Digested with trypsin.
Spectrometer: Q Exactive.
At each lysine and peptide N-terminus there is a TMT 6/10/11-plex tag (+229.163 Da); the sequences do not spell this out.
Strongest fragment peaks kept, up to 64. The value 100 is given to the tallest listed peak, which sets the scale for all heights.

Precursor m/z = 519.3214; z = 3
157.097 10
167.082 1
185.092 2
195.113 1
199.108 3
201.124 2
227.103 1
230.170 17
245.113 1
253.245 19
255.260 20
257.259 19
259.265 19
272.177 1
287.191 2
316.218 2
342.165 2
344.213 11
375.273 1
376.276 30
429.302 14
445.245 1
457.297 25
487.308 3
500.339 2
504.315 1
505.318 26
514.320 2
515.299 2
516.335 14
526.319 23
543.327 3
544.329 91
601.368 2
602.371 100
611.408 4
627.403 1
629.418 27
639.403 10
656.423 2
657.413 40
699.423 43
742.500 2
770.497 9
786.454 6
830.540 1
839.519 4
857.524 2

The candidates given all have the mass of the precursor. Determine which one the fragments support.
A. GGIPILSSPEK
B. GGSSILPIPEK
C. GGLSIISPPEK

Option C.

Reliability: 99%
Fragment matches: [(602.371, "y3"), (544.329, "b4"), (699.423, "y4"), (657.413, "b5"), (376.276, "y1"), (629.418, "a5"), (505.318, "y2"), (457.297, "b3"), (526.319, "b4-H2O"), (230.170, "cleaved tag"), (429.302, "a3"), (516.335, "a4"), (344.213, "b2"), (639.403, "b5-H2O"), (157.097, "internal SP-CO"), (770.497, "b6"), (786.454, "y5"), (839.519, "b7-H2O"), (199.108, "internal PE-CO"), (487.308, "y2-H2O"), (287.191, "b1"), (185.092, "internal SP"), (857.524, "b7"), (201.124, "internal LS"), (742.500, "a6"), (316.218, "a2"), (227.103, "internal PE"), (195.113, "internal PP"), (167.082, "internal SP-H2O")]